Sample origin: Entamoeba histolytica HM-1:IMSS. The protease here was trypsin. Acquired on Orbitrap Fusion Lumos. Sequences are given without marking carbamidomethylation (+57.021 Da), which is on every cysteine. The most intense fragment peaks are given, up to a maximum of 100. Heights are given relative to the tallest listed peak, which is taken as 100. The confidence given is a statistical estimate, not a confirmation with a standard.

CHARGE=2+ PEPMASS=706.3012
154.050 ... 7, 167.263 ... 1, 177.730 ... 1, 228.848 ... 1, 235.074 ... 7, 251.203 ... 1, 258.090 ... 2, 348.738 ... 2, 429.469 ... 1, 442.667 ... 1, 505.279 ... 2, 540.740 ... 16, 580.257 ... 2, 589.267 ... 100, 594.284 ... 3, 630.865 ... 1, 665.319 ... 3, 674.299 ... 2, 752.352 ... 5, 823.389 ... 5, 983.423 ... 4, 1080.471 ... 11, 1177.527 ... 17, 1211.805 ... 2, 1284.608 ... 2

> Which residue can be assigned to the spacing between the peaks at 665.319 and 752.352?
Gap of 87.033 observed, consistent with residue mass 87.032 for serine (S).

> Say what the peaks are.
235.074 is b2+, 258.090 is PC internal, 540.740 is y11++, 580.257 is y12-H2O++, 589.267 is y12++, 594.284 is y6+, 665.319 is y7+, 674.299 is p-CH4SO++, 752.352 is y8+, 823.389 is y9+, 983.423 is y10+, 1080.471 is y11+, 1177.527 is y12+

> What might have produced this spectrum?
SM(ox)PPCASASGSTSR 0.99

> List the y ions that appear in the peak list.
y6, y7, y8, y9, y10, y11 and y12.